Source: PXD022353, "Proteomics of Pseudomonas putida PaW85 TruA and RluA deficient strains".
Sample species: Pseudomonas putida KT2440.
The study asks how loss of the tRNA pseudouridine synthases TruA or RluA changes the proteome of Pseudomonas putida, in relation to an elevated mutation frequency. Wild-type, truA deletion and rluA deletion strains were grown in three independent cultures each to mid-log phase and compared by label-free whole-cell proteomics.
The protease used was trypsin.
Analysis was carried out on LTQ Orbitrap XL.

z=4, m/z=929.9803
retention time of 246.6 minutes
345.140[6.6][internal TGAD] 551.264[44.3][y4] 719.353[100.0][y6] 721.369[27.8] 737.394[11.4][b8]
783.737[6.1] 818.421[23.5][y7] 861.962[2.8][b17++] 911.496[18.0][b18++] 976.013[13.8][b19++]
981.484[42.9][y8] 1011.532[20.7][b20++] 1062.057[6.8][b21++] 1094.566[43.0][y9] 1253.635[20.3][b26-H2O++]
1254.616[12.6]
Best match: GGTTHLGLPVFNTVKEAVEATGADASVIYVPAPFC(cam)K, highly likely, 90%
Chemical formula: C168H262N42O51S
Precursor mass error: +0.0 ppm
Share of listed intensity explained: 88%
Backbone bonds with an ion: 11 of 35
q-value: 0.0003
Species: Pseudomonas putida
Observed mass: 3715.892 Da
Residues the ladder does not order: G1-L8, P9-A17, G22-V27, P31-A32, P33-K36